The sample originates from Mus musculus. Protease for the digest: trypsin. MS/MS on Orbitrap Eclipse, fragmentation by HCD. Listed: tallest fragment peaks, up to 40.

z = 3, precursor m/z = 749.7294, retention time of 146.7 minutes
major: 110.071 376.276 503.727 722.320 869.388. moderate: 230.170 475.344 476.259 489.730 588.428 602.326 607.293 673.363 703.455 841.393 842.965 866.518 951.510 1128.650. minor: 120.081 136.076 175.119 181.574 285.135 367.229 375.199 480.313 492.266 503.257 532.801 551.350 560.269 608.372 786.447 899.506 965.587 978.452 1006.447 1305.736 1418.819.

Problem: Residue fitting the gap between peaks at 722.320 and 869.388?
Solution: gap=147.068; residue=phenylalanine (F); residue mass=147.068

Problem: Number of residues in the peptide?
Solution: 14 residues long.

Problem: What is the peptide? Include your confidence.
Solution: (tmt)-FDDDFHIYVYDLVK(tmt) (prob. 99%)

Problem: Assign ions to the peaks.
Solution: 869.388 -> b5 | 110.071 -> imm. H | 722.320 -> b4 | 503.727 -> b6++ | 376.276 -> y1 | 230.170 -> whole tag | 588.428 -> y3 | 866.518 -> y5 | 841.393 -> a5 | 475.344 -> y2 | 1128.650 -> y7 | 703.455 -> y4 | 607.293 -> b3 | 1006.447 -> b6 | 965.587 -> y6 | 120.081 -> imm. F | 136.076 -> imm. Y | 560.269 -> b7++ | 285.135 -> int FH | 978.452 -> a6 | 492.266 -> b2
Looks chimeric with: (tmt)-HLAGVEDLLQLHELVEADIAVQAER (4+, m/z 750.16): 175.119 -> y1 | 375.199 -> y3 | 480.313 -> b2 | 503.257 -> y4 | 551.350 -> b3 | 602.326 -> y5 | 608.372 -> b4 | 673.363 -> y6 | 786.447 -> y7 | 951.510 -> b7 | 1305.736 -> b10 | 1418.819 -> b11